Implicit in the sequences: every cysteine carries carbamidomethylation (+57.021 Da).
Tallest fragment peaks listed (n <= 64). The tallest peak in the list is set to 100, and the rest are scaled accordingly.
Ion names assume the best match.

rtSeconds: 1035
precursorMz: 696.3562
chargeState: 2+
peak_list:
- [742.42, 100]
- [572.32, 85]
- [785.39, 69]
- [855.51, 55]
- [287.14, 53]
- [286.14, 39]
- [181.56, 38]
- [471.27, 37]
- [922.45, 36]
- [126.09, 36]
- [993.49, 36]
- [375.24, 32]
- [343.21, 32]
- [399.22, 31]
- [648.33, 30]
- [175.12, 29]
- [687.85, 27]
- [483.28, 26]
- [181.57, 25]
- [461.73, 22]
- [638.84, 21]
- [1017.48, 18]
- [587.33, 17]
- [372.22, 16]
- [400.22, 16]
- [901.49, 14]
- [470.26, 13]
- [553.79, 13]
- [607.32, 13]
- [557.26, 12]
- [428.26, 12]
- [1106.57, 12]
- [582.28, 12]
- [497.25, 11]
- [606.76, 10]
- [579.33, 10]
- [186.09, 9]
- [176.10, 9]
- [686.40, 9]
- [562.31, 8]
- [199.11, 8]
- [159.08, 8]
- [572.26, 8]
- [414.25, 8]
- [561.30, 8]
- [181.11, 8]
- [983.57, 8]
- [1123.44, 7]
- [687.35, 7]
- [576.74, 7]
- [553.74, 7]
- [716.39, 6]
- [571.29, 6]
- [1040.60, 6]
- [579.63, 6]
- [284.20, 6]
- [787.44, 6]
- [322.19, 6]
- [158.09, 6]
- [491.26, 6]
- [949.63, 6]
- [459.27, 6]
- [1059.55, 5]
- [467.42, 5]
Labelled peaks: 175.12 [y1 +R]; 375.24 [y3 +LS]; 561.30 [y5 +AD]; 648.33 [y6 +S]; 785.39 [y7 +H]; 922.45 [y8 +H]; 461.73 [y8²⁺]; 993.49 [y9 +A]; 497.25 [y9²⁺]; 1106.57 [y10 +L]; 553.79 [y10²⁺]; 638.84 [y11²⁺ +K[+42.0106]]; 286.14 [b2 +DK[+42.0106]]; 399.22 [b3 +L]; 470.26 [b4 +A]; 607.32 [b5 +H]; 1017.48 [b9]; 158.09 [y1-NH3]; 579.33 [a5]; 687.35 [prec-H2O²⁺]; 687.85 [prec-NH3²⁺]; 322.19 [internal LAH]; 126.09 [imm(K(ac)-NH3)]
Proposed sequence: DK[+42.0106]LAHHSADLSR, high
PTMs: acetylation on K2; Chemical formula: C58H94N20O20; Calculated monoisotopic mass: 1390.6953 Da; Species: Saccharomyces cerevisiae; Observed mass: 1390.698 Da; Residues whose order the peaks leave open: A8-D9, L10-S11

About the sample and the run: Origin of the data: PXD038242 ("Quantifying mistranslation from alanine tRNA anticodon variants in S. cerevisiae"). In terms of species, the sample is from Saccharomyces cerevisiae. Sample conditions: material: cells; medium: medium lacking leucine and uracil. Digest: trypsin. Instrument: Orbitrap Eclipse, HCD.